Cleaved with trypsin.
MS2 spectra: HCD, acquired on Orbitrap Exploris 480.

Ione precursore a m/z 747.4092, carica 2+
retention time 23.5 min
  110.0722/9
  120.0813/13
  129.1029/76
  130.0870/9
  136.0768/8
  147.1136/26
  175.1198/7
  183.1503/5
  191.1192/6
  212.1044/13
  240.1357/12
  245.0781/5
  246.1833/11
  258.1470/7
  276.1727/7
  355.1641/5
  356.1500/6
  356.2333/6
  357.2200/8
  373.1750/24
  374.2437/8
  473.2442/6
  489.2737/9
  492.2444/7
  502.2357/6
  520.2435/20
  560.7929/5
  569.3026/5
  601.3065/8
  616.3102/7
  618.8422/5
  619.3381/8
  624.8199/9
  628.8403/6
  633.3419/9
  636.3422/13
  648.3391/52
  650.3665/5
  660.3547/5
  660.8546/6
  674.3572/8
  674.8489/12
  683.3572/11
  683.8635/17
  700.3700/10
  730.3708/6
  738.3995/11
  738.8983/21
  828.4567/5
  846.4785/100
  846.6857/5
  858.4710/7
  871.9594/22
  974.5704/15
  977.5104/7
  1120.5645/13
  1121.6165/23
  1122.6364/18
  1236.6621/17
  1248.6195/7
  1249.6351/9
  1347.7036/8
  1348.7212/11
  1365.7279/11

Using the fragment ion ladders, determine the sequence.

The 2+ precursor at m/z 747.4092 corresponds to a neutral mass of 1492.804 Da.

Reading from the C-terminal end, the y series starts at water plus a proton (19.018):
y1 147.1136: +128.0958 = K
y2 246.1833: +99.0697 = V
y3 374.2437: +128.0604 = Q
y4 489.2737: +115.0300 = D
y5 636.3422: +147.0685 = F
y7 846.4785: +210.1363 = a gap that could be L/I + P
y8 974.5704: +128.0919 = K
y10 1236.6621: +262.0917 = a gap that could be D + F, or M + M
Difference between MH+ and the last y ion: 257.15 = a gap that could be E + K, or R + T

The b series goes from the N-terminus, and its starting value is a proton (1.007):
b2 258.1470: +257.1397 = a gap that could be E + K, or R + T
b3 373.1750: +115.0280 = D
b4 520.2435: +147.0685 = F
b5 648.3391: +128.0956 = K
b7 858.4710: +210.1319 = a gap that could be L/I + P
b9 1120.5645: +262.0935 = a gap that could be D + F, or M + M
b10 1248.6195: +128.0550 = Q
b11 1347.7036: +99.0841 = V
Last b -> MH+ - H2O (whole peptide): 128.10 = K

These singly charged ions give only part of the sequence: [257.1397]DFK[210.1319]FDQVK.

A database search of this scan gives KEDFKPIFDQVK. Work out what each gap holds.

- KE: calculated 257.138, observed 257.1397
- PI: calculated 210.137, observed 210.1319
Whole peptide: calculated 1492.793 Da, measured 1492.804.

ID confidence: near certain
Fragment matches:
m/z 120.08: immonium F
m/z 129.10: y_1-H2O
m/z 130.09: y_1-NH3
m/z 147.11: y_1
m/z 240.14: b_2-H2O
m/z 245.08: internal ED
m/z 246.18: y_2
m/z 258.15: b_2
m/z 276.17: internal FK
m/z 355.16: b_3-H2O
m/z 356.15: b_3-NH3
m/z 356.23: y_3-H2O
m/z 357.22: y_3-NH3
m/z 373.18: b_3
m/z 374.24: y_3
m/z 473.24: internal PIFD
m/z 489.27: y_4
m/z 502.24: b_4-H2O
m/z 520.24: b_4
m/z 560.79: b_9^2
m/z 601.31: internal PIFDQ
m/z 616.31: b_10-NH3^2
m/z 618.84: y_10^2
m/z 619.34: y_10^2+i
m/z 624.82: b_10^2
m/z 636.34: y_5
m/z 648.34: b_5
m/z 674.36: b_11^2
m/z 674.85: y_11-NH3^2
m/z 683.36: y_11^2
m/z 683.86: y_11^2+i
m/z 700.37: internal PIFDQV
m/z 738.40: precursor-H2O^2
m/z 738.90: precursor-NH3^2
m/z 828.46: y_7-H2O
m/z 846.48: y_7
m/z 858.47: b_7
m/z 974.57: y_8
m/z 1120.56: b_9
m/z 1236.66: y_10
m/z 1248.62: b_10
m/z 1347.70: b_11
m/z 1365.73: y_11